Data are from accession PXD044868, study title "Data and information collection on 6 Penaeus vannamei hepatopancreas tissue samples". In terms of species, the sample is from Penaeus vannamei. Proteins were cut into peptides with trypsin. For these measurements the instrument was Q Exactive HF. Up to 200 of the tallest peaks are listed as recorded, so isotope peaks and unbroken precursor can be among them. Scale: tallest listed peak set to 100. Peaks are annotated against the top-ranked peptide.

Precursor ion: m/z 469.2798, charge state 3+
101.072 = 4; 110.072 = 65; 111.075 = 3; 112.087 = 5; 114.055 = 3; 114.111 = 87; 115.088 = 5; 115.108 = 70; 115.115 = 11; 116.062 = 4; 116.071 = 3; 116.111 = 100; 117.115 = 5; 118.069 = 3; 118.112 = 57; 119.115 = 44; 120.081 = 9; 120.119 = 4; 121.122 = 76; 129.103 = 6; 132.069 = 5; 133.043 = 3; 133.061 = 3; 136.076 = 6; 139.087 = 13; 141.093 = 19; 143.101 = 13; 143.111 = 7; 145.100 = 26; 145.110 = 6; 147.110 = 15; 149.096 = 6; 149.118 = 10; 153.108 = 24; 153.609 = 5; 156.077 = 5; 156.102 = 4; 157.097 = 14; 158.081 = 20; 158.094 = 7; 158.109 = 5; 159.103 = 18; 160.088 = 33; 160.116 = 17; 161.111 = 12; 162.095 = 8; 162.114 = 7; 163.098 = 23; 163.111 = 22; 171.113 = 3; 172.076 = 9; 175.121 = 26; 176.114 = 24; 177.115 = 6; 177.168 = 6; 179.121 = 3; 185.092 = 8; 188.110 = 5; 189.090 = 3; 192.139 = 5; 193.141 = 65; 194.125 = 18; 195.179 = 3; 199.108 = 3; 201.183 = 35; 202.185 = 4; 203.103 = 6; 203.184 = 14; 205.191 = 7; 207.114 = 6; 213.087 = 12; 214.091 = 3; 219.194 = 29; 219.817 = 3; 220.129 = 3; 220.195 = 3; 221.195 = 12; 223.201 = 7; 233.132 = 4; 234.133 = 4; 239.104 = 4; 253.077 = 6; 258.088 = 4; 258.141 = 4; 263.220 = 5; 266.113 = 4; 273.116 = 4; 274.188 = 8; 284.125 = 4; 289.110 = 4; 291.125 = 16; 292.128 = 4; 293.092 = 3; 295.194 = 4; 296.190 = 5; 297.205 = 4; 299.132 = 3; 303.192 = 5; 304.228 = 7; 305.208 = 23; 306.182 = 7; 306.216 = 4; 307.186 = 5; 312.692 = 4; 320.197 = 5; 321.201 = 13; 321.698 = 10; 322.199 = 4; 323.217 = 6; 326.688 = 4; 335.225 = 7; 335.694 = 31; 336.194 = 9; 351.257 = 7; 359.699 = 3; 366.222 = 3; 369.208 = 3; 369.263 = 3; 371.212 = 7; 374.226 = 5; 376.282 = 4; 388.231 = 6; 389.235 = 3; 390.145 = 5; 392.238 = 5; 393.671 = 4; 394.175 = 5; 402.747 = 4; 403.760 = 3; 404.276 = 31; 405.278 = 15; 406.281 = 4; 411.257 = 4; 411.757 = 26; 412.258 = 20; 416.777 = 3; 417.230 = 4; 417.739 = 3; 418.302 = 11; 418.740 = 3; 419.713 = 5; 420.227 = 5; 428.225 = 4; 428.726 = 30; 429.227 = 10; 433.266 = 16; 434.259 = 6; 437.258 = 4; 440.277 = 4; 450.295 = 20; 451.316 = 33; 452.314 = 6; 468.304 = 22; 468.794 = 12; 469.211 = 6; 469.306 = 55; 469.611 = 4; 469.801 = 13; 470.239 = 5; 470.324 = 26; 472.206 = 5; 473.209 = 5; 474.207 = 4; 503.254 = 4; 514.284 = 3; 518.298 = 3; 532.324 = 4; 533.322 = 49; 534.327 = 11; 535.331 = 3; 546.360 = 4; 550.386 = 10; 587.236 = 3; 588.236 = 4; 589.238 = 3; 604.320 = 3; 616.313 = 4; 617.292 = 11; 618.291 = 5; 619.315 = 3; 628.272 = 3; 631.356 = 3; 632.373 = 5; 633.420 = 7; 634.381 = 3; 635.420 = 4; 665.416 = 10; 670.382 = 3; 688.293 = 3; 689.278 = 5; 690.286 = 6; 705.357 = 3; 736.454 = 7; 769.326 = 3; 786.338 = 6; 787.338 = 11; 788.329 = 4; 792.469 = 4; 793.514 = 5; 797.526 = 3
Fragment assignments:
y1 +K[iTRAQ8plex]	451.32
y2 +V	550.39
y3 +D	665.42
y4 +A	736.45
y5²⁺ +H	437.26
b1 +[iTRAQ8plex]-L	418.30
b2 +D	533.32
b3 +H	670.38
b3²⁺	335.69
b4²⁺ +A	371.21
b5²⁺ +D	428.73
b3-H2O²⁺	326.69
b5-H2O²⁺	419.71
H immonium	110.07
reporter	114.11
reporter	115.11
reporter	115.12
reporter	116.11
reporter	117.12
reporter	118.11
reporter	119.12
reporter	120.12
reporter	121.12
H immonium iso1	111.08
b3²⁺ iso1	336.19
b5²⁺ iso1	429.23
b2 iso1	534.33
b2 iso2	535.33
Best match: [iTRAQ8plex]-LDHADVK[iTRAQ8plex] 0.99
Theoretical neutral mass: 1404.8186 Da
Intensity explained: 34%
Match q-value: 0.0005
From protein: Transcription elongation factor SPT5 (C7M84_000879, A0A423TV89)
Protein positions: 1011-1017
Observed mass: 1404.818 Da
Residues the ladder does not order: none